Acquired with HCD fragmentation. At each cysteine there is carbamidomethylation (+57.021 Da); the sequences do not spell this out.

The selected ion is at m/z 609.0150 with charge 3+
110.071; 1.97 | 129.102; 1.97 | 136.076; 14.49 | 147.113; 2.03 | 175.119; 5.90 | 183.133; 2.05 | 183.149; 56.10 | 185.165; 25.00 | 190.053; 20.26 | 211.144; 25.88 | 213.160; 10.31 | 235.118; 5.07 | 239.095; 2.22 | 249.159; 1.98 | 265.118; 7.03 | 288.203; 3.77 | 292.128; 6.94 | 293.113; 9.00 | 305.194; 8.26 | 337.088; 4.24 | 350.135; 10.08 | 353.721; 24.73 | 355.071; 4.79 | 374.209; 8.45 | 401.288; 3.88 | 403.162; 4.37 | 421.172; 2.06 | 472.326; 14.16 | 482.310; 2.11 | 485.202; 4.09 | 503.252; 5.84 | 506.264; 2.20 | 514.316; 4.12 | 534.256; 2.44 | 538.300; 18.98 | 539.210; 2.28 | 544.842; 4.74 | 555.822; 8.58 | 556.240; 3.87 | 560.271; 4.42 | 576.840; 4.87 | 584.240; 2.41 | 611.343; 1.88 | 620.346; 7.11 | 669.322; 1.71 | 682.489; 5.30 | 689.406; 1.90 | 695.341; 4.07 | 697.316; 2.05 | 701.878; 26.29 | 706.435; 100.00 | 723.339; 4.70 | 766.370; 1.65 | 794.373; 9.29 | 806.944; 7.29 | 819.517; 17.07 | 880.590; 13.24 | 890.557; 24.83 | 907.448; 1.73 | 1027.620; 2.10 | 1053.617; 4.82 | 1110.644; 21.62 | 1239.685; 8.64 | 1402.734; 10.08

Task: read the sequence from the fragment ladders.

In neutral form, the 3+ precursor at m/z 609.0150 has a mass of 1824.023 Da.

y ladder, starting at 19.018 for water plus a proton, read from the C-terminus:
y1 175.119: +156.101 = R
y2 288.203: +113.084 = L/I
y3 401.288: +113.085 = L/I
y4 472.326: +71.038 = A
y6 706.435: +234.109 = a gap consistent with A + Y, or F + S, or H + P
y7 819.517: +113.082 = L/I
y8 890.557: +71.040 = A
y9 1053.617: +163.060 = Y
y10 1110.644: +57.027 = G
y11 1239.685: +129.041 = E
y12 1402.734: +163.049 = Y
Remainder from the last y ion to MH+: 422.30 = residues left unassigned

The steps fix <gap 422.30>YEGYAL<gap 234.109>ALLR, where a mass stands for residues that they leave open. Any L could be I.

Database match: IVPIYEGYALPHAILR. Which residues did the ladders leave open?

Gap 422.30 -> IVPI (422.289)
Gap 234.109 -> PH (234.112)
The peptide's calculated mass is 1824.030 Da.

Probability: 0.99
Peak annotations: y1 (175.119), y2 (288.203), y3 (401.288), y4 (472.326), y5 2+ (305.194), y6 (706.435), y6 2+ (353.721), y7 (819.517), y8 (890.557), y9 (1053.617), y10 (1110.644), y10 2+ (555.822), y11 (1239.685), y11 2+ (620.346), y12 (1402.734), y12 2+ (701.878), y14 2+ (806.944), y14 3+ (538.300), b2 (213.160), y6-NH3 (689.406), y11-H2O 2+ (611.343), a2 (185.165), int(PI-CO) (183.149), int(PI) (211.144), int(PH) (235.118), int(YE-CO) (265.118), int(GYA) (292.128), int(YE) (293.113), int(YEG) (350.135), int(PIY) (374.209), int(EGYA) (421.172), int(PIYE) (503.252), int(PIYEG) (560.271), int(PIYEGY) (723.339), imm. H (110.071), imm. Y (136.076)